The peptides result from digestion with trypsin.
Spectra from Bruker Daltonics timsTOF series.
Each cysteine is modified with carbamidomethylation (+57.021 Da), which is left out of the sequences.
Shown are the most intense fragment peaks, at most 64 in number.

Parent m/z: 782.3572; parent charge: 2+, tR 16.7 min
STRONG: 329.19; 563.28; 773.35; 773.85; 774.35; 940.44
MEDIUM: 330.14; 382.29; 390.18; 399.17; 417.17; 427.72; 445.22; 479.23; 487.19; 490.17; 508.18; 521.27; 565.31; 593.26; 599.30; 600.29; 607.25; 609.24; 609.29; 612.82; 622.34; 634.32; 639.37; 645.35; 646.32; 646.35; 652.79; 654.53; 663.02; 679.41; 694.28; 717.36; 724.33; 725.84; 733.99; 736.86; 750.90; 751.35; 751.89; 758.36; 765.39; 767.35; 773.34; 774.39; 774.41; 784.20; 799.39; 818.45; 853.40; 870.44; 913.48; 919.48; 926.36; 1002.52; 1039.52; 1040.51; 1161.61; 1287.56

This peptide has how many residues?
14 residues in total.

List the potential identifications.
(+42.01)-AFSCVSACGPRPGR (high, 90%)

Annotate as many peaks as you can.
{"329.19": "y3", "330.14": "b3-H2O", "479.23": "y9++", "490.17": "b4-H2O", "508.18": "b4", "565.31": "y5-NH3", "607.25": "b5", "622.34": "y6-NH3", "639.37": "y6", "694.28": "b6", "725.84": "y13++", "773.35": "precursor-H2O++", "773.85": "precursor-NH3++", "774.35": "precursor-NH3++ 13C", "799.39": "y7", "853.40": "y8-NH3", "870.44": "y8", "940.44": "y9-NH3", "1039.52": "y10-NH3"}

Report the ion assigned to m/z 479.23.
The annotation at m/z 479.23 is y9++, which stands for the last 9 residues (SACGPRPGR), charge 2+.

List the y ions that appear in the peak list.
y3, y6, y7, y8, y9 and y13.

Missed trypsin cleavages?
No.